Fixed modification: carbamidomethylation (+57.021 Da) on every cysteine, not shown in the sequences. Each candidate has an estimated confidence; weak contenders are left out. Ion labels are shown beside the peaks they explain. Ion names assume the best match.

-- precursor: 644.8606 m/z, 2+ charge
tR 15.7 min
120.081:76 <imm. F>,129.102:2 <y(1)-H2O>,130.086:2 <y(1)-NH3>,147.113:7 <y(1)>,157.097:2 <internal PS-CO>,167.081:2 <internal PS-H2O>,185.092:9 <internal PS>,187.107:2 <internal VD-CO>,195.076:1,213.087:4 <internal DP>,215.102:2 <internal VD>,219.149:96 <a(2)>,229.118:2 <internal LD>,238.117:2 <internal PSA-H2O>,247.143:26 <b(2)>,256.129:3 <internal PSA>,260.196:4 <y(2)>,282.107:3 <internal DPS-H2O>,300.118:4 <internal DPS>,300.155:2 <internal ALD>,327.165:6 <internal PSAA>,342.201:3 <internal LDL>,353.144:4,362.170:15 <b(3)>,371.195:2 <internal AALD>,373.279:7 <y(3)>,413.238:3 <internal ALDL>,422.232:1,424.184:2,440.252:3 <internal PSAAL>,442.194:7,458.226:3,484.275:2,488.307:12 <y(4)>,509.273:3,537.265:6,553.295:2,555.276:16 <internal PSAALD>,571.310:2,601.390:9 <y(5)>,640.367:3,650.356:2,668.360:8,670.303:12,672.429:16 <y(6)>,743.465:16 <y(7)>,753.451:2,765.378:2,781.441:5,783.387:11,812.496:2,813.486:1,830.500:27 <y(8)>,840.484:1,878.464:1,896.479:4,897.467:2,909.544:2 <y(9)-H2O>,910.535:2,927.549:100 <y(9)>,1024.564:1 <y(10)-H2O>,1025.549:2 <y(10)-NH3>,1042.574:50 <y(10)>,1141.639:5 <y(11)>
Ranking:
#1 FVDPSAALDLLK - 0.99
PTMs: none
Formula: C60H97N13O18
Mass error: -0.6 ppm
Explained intensity: 86%
Cleavages seen: 11 of 11
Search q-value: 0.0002
Observed mass: 1287.707 Da
Order taken from the database: none

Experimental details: Proteins were cut into peptides with trypsin. The experiment used Orbitrap Fusion Lumos as its mass spectrometer.